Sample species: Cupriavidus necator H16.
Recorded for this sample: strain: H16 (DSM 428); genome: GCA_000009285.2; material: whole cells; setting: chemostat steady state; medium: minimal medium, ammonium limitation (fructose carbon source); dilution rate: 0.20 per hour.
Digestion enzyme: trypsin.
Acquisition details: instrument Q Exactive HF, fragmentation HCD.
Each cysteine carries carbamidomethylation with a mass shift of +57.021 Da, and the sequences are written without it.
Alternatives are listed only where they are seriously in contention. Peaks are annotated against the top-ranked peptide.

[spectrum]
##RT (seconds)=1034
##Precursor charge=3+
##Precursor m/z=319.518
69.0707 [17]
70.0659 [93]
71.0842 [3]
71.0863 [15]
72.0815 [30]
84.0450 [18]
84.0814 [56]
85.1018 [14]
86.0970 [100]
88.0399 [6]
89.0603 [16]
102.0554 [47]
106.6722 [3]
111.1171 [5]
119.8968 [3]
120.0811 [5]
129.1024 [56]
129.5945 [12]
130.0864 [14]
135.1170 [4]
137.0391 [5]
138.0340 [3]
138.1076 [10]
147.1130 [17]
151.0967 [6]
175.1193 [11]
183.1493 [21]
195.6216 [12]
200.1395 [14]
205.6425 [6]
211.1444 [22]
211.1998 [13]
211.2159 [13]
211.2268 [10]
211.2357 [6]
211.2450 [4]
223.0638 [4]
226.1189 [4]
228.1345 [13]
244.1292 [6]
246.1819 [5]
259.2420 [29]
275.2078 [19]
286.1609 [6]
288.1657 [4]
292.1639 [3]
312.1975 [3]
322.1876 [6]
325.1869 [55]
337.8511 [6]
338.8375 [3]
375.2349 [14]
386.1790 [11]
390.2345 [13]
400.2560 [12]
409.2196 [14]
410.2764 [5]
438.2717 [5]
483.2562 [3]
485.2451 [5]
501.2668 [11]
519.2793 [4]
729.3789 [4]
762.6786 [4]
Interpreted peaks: 147.1130 = y1, 275.2078 = y2, 138.1076 = y2^2, 390.2345 = y3, 195.6216 = y3^2, 519.2793 = y4, 211.1444 = b2, 325.1869 = b3, 438.2717 = b4, 129.1024 = y1-18, 130.0864 = y1-17, 129.5945 = y2-17^2, 501.2668 = y4-18, 729.3789 = y6-17, 183.1493 = a2, 410.2764 = a4, 200.1395 = int. LN-28, 228.1345 = int. LN, 244.1292 = int. DK, 70.0659 = P immonium, 84.0450 = E-18 immonium, 84.0814 = K-17 immonium, 86.0970 = L/I immonium, 88.0399 = D immonium, 102.0554 = E immonium
Leading candidate: PLNIEDKK (99%)
Mods: none | Formula: C42H73N11O14 | Theoretical neutral mass: 955.5338 Da | Intensity explained: 66% | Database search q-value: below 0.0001 | Neutral mass: 955.532 Da | Order taken from the database: P1-L2